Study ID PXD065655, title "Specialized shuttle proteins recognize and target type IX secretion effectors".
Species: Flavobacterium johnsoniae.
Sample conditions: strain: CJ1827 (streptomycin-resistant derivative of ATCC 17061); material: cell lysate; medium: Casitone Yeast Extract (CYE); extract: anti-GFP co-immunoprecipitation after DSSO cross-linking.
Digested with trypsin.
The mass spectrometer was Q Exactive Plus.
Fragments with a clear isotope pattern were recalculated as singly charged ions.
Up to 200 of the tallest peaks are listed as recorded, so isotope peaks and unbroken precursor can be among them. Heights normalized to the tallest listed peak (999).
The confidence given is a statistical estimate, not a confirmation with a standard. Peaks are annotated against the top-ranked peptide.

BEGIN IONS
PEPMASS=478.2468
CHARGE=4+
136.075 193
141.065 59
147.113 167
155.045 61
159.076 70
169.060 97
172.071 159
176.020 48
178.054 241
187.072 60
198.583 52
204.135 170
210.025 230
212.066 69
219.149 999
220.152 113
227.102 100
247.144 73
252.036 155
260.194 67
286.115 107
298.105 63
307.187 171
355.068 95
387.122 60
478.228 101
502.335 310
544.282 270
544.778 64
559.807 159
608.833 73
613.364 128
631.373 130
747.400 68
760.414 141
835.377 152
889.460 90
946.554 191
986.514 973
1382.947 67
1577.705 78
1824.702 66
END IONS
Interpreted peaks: 136.075 imm(Y), 147.113 y(1), 159.076 int EG-CO, 169.060 int EG-H2O, 172.071 int GN, 187.072 int EG, 204.135 y(2), 219.149 a(2), 220.152 a(2) iso1, 227.102 int PE, 247.144 b(2), 286.115 int GNN, 307.187 y(6)-H2O²⁺, 502.335 y(5), 544.282 y(10)²⁺, 613.364 y(6)-H2O, 631.373 y(6), 760.414 y(7), 889.460 y(8), 986.514 y(9)
Best hit: FVGNNYKTPEEEGLKGK
Confidence: confident
Alternatives: none
Modifications: none
Formula: C85H132N22O28
Precursor error: -0.0 ppm
Share of listed intensity explained: 67%
Backbone bonds with an ion: 9 of 16
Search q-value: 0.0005
Observed mass: 1908.958 Da
Residues the ladder does not order: F1-V2, G3-K7, G13-K15